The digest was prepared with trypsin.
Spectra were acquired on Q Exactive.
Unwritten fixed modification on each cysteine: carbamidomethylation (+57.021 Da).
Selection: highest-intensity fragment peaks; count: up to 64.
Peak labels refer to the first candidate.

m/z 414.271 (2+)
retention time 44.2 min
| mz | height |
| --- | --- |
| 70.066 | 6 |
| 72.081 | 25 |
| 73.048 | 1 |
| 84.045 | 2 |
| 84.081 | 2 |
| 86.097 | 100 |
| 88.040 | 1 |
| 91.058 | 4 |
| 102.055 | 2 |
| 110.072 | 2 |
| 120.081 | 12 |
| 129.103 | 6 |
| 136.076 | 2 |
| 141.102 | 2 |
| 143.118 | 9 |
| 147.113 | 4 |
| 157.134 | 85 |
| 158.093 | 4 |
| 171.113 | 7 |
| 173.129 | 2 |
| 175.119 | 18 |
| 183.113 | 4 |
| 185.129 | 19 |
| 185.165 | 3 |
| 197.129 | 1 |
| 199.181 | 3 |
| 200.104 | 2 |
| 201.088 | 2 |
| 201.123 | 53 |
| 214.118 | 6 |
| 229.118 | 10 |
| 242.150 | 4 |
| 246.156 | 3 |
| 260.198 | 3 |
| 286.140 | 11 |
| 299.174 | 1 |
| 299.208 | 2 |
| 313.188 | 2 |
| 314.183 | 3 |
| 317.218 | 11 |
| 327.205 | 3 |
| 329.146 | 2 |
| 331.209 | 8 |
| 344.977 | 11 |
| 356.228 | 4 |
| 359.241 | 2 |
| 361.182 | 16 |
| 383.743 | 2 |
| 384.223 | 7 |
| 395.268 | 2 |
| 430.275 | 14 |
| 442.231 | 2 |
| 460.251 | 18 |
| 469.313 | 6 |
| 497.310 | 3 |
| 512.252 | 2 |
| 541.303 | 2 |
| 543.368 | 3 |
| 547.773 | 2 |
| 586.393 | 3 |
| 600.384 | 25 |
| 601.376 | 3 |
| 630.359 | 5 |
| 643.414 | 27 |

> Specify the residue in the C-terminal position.
That is lysine (K).

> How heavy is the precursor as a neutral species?
826.527 Da, where the mass equals 2 times (m/z − 1.00728).

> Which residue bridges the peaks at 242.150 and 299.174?
They sit 57.024 apart, and that matches glycine (G) (residue mass 57.021).

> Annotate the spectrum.
72.081 = imm. V | 84.081 = imm. K-NH3 | 86.097 = imm. L/I | 129.103 = y1-H2O | 143.118 = int. LG-CO | 147.113 = y1 | 157.134 = a2 | 171.113 = int. LG | 185.129 = b2 | 214.118 = int. GGV | 242.150 = b3 | 260.198 = y2 | 299.174 = b4 | 299.208 = y3-H2O | 317.218 = y3 | 327.205 = int. LGGV | 586.393 = y6 | 643.414 = y7

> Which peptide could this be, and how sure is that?
ALGGVLGLK - good, 95%
Likely interfering peptide: DLGLVGVR/2 at m/z 414.75, with 175.119 = y1 | 229.118 = b2 | 286.140 = b3 | 331.209 = y3 | 430.275 = y4 | 600.384 = y6